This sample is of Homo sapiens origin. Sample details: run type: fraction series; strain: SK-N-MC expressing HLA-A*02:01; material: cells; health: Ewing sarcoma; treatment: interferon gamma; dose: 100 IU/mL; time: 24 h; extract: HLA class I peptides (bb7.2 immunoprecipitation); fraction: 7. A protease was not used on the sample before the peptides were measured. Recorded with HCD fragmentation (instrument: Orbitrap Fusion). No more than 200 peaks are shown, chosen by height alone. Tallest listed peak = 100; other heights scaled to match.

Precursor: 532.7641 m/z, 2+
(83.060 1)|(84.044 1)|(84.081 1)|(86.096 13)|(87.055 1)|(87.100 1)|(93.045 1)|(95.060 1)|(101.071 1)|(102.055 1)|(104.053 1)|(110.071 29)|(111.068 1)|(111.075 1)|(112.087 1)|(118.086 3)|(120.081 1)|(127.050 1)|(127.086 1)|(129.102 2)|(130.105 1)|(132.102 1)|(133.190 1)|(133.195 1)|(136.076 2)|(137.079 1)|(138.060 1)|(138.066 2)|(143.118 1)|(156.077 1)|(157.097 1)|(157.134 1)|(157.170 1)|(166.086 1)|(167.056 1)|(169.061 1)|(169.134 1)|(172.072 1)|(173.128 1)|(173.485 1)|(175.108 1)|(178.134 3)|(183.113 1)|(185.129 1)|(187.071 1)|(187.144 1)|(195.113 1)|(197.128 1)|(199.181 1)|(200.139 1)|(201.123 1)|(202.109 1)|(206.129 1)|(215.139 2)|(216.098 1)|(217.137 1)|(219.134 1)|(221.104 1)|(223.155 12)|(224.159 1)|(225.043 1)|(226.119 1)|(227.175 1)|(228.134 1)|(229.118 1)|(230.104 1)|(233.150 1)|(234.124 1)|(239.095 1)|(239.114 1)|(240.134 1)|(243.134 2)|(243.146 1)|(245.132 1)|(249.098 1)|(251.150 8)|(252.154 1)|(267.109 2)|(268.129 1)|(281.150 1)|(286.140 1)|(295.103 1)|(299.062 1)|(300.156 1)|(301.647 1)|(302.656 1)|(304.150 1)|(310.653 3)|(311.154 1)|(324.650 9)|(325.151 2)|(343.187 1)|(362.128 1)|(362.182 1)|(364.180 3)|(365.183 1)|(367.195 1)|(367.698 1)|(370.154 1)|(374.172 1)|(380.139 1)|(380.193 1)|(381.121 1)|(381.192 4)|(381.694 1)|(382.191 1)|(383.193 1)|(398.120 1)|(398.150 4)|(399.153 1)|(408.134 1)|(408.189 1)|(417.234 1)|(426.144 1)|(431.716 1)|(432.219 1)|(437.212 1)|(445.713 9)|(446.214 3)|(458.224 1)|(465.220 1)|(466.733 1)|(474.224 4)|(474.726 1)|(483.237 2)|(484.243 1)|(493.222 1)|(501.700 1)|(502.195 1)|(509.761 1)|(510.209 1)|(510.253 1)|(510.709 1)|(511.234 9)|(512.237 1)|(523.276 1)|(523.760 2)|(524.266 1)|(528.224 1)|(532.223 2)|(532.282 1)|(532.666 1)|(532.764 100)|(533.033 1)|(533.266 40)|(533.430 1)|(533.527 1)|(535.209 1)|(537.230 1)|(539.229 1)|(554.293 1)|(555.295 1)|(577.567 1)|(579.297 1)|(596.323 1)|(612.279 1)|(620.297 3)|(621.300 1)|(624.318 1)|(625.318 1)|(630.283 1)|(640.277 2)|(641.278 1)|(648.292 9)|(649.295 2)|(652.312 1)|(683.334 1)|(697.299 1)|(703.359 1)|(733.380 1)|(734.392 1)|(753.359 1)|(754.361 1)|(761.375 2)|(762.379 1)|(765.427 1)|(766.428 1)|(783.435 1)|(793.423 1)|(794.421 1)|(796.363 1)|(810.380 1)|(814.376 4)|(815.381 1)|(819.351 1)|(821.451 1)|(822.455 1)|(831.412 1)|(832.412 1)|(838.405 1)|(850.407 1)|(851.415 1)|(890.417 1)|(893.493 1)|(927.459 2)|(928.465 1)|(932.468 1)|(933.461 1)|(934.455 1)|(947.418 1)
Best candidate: HIMEHLEGV
Estimated probability: 99%
PTMs: none
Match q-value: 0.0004
Source protein: Multiple coagulation factor deficiency protein 2 (MCFD2, Q8NI22)
Measured neutral mass: 1063.514 Da
Order not shown by the fragments: none
Assignments: imm. E-H2O = 84.04; imm. L/I = 86.10; imm. L/I M+1 = 87.10; imm. E = 102.06; imm. M = 104.05; imm. H = 110.07; imm. H M+1 = 111.08; y1 = 118.09; y2-H2O = 157.10; internal EG-H2O = 169.06; y2 = 175.11; internal EG = 187.07; internal LE-CO = 215.14; internal IM-CO = 217.14; a2 = 223.16; a2 M+1 = 224.16; internal EH-CO = 239.11; internal LE = 243.13; internal IM = 245.13; internal EH-H2O = 249.10; b2 = 251.15; b2 M+1 = 252.15; internal EH = 267.11; y3-H2O = 286.14; internal LEG = 300.16; y3 = 304.15; b5++ = 324.65; b5++ M+1 = 325.15; internal EHL-H2O = 362.18; b3-H2O = 364.18; b3-H2O M+1 = 365.18; internal IME = 374.17; internal MEH-H2O = 380.14; internal EHL = 380.19; b6++ = 381.19; b6++ M+1 = 381.69; internal MEH = 398.15; internal MEH M+1 = 399.15; y4 = 417.23; internal HLEG = 437.21; b7++ = 445.71; b7++ M+1 = 446.21; b8-H2O++ = 465.22; b8++ = 474.22; b8++ M+1 = 474.73; a4 = 483.24; a4 M+1 = 484.24; b4-H2O = 493.22; b4 = 511.23; b4 M+1 = 512.24; p-H2O++ = 523.76; p-H2O++ M+1 = 524.27; p++ = 532.76; p++ M+1 = 533.27; y5 = 554.29; y5 M+1 = 555.30; a5 = 620.30; a5 M+1 = 621.30; b5-H2O = 630.28; b5 = 648.29; b5 M+1 = 649.30; y6 = 683.33; a6 = 733.38; b6 = 761.38; b6 M+1 = 762.38; y7-H2O = 796.36; y7 = 814.38; y7 M+1 = 815.38; b7 = 890.42; y8 = 927.46; y8 M+1 = 928.47